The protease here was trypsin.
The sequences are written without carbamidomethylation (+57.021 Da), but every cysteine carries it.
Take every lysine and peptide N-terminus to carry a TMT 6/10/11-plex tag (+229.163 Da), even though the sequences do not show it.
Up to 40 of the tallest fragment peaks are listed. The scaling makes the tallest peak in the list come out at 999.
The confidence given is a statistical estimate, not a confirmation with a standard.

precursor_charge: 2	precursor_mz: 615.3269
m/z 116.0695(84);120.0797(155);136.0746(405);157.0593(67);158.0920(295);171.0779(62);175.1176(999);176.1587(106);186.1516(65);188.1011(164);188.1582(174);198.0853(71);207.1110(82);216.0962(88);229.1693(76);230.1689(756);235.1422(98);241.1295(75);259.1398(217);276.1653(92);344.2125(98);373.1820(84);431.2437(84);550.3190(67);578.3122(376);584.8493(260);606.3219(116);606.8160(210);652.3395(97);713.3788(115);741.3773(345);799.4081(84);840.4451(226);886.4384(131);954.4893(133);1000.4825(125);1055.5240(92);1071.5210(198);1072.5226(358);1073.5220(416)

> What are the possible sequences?
NSFYVNTR, probability 99%

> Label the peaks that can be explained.
120.0797 imm F; 136.0746 imm Y; 158.0920 y1-NH3+; 175.1176 y1+; 188.1011 internal NT-CO; 198.0853 internal NT-H2O; 216.0962 internal NT; 230.1689 whole tag; 259.1398 y2-NH3+; 276.1653 y2+; 344.2125 b1+; 373.1820 y3-NH3+; 431.2437 b2+; 550.3190 a3+; 578.3122 b3+; 606.3219 precursor-H2O++; 606.8160 precursor-NH3++; 652.3395 y5+; 713.3788 a4+; 741.3773 b4+; 799.4081 y6+; 840.4451 b5+; 886.4384 y7+; 954.4893 b6+; 1055.5240 b7+

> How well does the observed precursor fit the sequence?
Taking 615.3274 as the calculated m/z, the error equals -0.9 ppm.

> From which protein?
Small ribosomal subunit protein uS2c (rps2, A0A2K9YRY2, Haematococcus lacustris), residues 860 to 867.

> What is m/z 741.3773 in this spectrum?
m/z 741.3773, ion b4+, the first 4 residues (NSFY), charge 1+.

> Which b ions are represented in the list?
b1, b2, b3, b4, b5, b6 and b7.